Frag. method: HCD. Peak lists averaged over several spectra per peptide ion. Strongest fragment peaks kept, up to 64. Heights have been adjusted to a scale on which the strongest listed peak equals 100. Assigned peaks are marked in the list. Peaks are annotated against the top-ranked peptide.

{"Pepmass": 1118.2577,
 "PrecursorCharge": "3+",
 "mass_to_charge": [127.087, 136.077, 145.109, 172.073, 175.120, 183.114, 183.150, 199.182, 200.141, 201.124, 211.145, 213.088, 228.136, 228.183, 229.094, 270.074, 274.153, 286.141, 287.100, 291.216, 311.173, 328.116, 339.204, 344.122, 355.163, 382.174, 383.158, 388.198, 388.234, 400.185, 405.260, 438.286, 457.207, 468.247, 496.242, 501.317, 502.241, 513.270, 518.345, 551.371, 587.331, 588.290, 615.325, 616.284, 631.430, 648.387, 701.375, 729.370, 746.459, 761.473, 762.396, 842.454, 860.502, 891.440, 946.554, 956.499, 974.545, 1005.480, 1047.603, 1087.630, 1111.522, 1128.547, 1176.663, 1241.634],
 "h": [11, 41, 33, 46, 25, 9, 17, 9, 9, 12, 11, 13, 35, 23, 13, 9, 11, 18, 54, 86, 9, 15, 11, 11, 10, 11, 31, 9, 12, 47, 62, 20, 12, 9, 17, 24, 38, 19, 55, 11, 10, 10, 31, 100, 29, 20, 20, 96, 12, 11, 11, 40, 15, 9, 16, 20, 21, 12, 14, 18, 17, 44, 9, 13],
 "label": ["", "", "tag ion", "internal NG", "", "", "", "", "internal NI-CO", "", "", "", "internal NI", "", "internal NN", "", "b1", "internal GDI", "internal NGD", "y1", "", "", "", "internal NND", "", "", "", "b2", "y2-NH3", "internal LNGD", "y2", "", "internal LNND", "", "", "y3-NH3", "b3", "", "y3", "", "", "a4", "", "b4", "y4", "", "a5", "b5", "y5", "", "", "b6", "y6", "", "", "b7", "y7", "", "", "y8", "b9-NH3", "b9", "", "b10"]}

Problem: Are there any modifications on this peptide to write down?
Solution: Yes. Modification(s): an iTRAQ 4-plex tag on the N-terminus and an iTRAQ 4-plex tag on K28.

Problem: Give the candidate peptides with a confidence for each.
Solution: {"(itraq4)-ENNNILNGDILNGDIINGDILNNDILNK(itraq4)": "very high"}

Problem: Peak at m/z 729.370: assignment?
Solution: m/z 729.370 is due to b5, that is, the first 5 residues (ENNNI), charge 1+.

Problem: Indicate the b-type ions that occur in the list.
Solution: b1, b2, b3, b4, b5, b6, b7, b9 and b10.